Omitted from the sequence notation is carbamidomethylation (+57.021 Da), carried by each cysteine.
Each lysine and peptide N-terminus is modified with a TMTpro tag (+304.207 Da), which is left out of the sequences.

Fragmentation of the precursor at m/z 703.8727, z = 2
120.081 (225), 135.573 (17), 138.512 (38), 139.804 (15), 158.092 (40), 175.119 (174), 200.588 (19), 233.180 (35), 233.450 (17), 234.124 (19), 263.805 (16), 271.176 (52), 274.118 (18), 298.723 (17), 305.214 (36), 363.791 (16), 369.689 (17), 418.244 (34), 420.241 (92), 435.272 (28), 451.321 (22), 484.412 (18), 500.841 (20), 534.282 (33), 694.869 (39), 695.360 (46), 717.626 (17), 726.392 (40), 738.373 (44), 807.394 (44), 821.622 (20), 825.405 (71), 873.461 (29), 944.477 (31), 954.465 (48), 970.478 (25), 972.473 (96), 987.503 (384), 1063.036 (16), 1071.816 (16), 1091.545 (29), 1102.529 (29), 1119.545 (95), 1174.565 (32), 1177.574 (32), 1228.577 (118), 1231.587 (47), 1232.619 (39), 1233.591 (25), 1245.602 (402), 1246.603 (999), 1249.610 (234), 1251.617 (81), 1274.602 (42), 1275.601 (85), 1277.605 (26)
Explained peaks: 987.503 -> y8 | 120.081 -> F immonium | 175.119 -> y1 | 972.473 -> b6 | 1119.545 -> b7 | 420.241 -> b1 | 825.405 -> b5 | 271.176 -> y2-NH3 | 954.465 -> b6-H2O | 695.360 -> precursor-NH3++ | 738.373 -> b4 | 807.394 -> b5-H2O | 726.392 -> y6 | 158.092 -> y1-NH3 | 1232.619 -> b8 | 694.869 -> precursor-H2O++ | 305.214 -> intact tag | 418.244 -> y3-NH3 | 534.282 -> b2 | 944.477 -> a6 | 873.461 -> y7 | 1091.545 -> a7 | 435.272 -> y3 | 970.478 -> y8-NH3
Suggested sequence: DNFGSFFLR, 0.99
Modifications: only the fixed ones | Bonds covered: 8 of 8 | Protein match: Leucine-rich PPR motif-containing protein, mitochondrial (Lrpprc, Q6PB66) | Protein positions: 369-377 | Measured neutral mass: 1405.731 Da | Order not fixed by the main ion series: none

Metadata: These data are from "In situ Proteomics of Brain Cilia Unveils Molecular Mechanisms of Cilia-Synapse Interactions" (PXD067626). Biological source: Mus musculus. The sample: extract: streptavidin-enriched biotinylated proteins; fraction: fraction 10. Enzyme used for proteolysis: trypsin. The data were collected using HCD fragmentation.